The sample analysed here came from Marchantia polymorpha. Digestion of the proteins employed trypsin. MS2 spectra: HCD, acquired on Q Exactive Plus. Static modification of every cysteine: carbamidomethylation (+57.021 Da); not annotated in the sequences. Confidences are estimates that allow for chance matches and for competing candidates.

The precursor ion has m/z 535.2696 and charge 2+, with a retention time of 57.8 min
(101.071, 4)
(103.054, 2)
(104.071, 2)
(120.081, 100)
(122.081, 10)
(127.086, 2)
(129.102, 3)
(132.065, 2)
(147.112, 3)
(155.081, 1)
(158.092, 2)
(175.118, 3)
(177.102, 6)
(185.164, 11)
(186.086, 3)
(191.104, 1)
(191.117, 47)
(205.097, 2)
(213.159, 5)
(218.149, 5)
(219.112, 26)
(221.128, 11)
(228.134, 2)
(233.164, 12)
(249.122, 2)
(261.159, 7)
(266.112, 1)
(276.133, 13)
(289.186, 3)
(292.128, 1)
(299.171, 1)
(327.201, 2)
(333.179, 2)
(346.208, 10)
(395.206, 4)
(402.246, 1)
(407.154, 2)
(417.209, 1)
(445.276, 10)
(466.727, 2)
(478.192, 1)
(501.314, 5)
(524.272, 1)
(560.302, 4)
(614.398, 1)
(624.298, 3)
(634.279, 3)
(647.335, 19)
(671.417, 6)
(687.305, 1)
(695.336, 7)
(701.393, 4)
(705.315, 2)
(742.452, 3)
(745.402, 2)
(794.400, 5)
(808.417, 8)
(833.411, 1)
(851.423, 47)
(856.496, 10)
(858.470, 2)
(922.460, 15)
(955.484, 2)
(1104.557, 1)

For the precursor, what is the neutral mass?
1068.525 Da, obtained as 2 × (m/z − 1.00728).

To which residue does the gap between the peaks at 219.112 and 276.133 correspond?
gap=57.021; residue=glycine (G); residue mass=57.021

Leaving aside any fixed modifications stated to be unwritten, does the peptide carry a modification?
The answer is no.

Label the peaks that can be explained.
immonium F (120.081), y1-H2O (129.102), y1 (147.112), internal-GF-CO (177.102), a2 (191.117), internal-GF (205.097), y2 (218.149), b2 (219.112), internal-VGA (228.134), b3 (276.133), y3 (289.186), internal-GFS (292.128), internal-VGAA (299.171), y4 (346.208), internal-GFSD (407.154), y9-H2O²⁺ (417.209), y5 (445.276), y6 (560.302), y7 (647.335), y8 (794.400), y9-H2O (833.411), y9 (851.423), y10 (922.460)

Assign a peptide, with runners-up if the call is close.
FAGFSDVGAAK
How sure: near certain
Probably mixed in: LVNAGIVQVR, 2+, precursor 534.83. Ions: y1 (175.118), b2 (213.159), b3 (327.201), y3 (402.246), y4 (501.314), y5 (614.398), y6 (671.417), y7 (742.452), y8 (856.496)